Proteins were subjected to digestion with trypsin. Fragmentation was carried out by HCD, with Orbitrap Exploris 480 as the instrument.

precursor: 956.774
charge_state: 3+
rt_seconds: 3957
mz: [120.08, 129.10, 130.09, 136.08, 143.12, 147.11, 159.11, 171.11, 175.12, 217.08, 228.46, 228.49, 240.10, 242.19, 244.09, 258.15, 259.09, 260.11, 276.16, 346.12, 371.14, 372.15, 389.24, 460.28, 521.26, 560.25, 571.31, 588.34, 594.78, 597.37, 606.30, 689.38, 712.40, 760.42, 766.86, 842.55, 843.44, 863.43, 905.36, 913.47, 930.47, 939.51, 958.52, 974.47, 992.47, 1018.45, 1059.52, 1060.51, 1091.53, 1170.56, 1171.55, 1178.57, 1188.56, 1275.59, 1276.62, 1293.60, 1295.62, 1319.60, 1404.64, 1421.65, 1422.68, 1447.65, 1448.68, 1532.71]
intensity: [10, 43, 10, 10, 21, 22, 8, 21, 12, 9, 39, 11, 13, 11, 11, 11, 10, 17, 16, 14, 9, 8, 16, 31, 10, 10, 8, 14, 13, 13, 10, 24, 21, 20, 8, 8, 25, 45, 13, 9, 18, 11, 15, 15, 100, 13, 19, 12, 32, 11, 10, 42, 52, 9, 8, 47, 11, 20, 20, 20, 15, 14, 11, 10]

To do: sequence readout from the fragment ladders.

The precursor at m/z 956.774, charge 3+, has a neutral mass of 2867.300 Da.

y series | from C-terminus | start H2O + H+ (19.018):
y1 147.11: +128.09 = K
y2 276.16: +129.05 = E
y3 389.24: +113.08 = L/I
y4 460.28: +71.04 = A
y5 588.34: +128.06 = Q
y6 689.38: +101.04 = T
y7 760.42: +71.04 = A
y8 863.43: +103.01 = C
y9 992.47: +129.04 = E
y10 1091.53: +99.06 = V
y11 1178.57: +87.04 = S
y12 1293.60: +115.03 = D
y13 1421.65: +128.05 = Q
MH+ exceeds the last y ion by 1446.66, corresponding to a gap that this step does not resolve

The b-ion series, read from the N-terminus, with a start of 1.007 (one proton):
b2 171.11: +170.10 = a mass that would fit A + V, or G + L/I
b? 597.37: +426.26 = a gap that this step does not resolve
b? 712.40: +115.03 = D
b? 843.44: +131.04 = M
b? 930.47: +87.03 = S
b? 1059.52: +129.05 = E
b? 1188.56: +129.04 = E
b? 1319.60: +131.04 = M
b? 1447.65: +128.05 = Q

Together the steps give <gap 170.10><gap 426.26>DMSEEMQQDSVECATQALEK, with each open stretch written as its mass. Read L as L or I.

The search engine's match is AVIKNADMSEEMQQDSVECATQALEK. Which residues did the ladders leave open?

- AV: calculated 170.106, observed 170.10
- IKNA: calculated 426.259, observed 426.26
Calculated mass 2867.299 Da; observed 2867.300 Da.

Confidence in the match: 99%
Peaks accounted for: y1-H2O = 129.10 | y1-NH3 = 130.09 | a2 = 143.12 | y1 = 147.11 | b2 = 171.11 | SE internal = 217.08 | IK internal = 242.19 | QD internal = 244.09 | y2-H2O = 258.15 | EE internal = 259.09 | MQ internal = 260.11 | y2 = 276.16 | SEE internal = 346.12 | QQD internal = 372.15 | y3 = 389.24 | y4 = 460.28 | b10-H2O(2+) = 521.26 | y5-NH3 = 571.31 | y5 = 588.34 | b11(2+) = 594.78 | b6 = 597.37 | y6 = 689.38 | b7 = 712.40 | y7 = 760.42 | b8 = 843.44 | y8 = 863.43 | b9 = 930.47 | y9-H2O = 974.47 | y9 = 992.47 | b10 = 1059.52 | y10 = 1091.53 | y11 = 1178.57 | b11 = 1188.56 | y12-H2O = 1275.59 | y12 = 1293.60 | b12 = 1319.60 | y13-NH3 = 1404.64 | y13 = 1421.65 | b13 = 1447.65